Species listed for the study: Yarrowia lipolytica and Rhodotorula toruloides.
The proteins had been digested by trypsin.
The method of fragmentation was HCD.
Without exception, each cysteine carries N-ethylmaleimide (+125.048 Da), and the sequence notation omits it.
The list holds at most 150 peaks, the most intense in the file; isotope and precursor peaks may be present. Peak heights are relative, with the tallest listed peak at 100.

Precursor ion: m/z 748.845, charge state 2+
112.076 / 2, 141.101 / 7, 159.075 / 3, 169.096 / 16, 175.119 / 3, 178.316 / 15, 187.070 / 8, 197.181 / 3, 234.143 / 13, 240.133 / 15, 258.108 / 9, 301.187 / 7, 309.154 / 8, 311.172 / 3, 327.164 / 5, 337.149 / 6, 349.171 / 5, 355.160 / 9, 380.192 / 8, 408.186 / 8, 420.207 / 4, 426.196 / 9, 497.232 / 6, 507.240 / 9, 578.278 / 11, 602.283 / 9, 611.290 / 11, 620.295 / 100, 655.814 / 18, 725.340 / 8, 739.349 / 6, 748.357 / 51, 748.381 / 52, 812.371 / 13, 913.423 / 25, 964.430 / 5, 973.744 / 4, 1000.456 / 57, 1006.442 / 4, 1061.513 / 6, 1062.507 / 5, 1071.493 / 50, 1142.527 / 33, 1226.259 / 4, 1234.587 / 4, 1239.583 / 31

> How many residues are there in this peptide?
Peptide length = 16 residues.

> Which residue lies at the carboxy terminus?
K, lysine.

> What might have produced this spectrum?
#1 ADAPAASTSFASADSK 0.99

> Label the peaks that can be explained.
620.30 y13++; 1000.46 y10; 1071.49 y11; 1142.53 y12; 1239.58 y13; 913.42 y9; 655.81 y14++; 169.10 internal-AP; 240.13 internal-APA; 812.37 y8; 234.14 y2; 611.29 y13-H2O++; 578.28 y6; 507.24 y5; 355.16 b4; 426.20 b5; 258.11 b3; 187.07 b2; 725.34 y7; 408.19 b5-H2O; 141.10 internal-AP-CO; 337.15 b4-H2O; 497.23 b6; 349.17 y3; 327.16 a4; 420.21 y4; 311.17 internal-APAA; 159.08 a2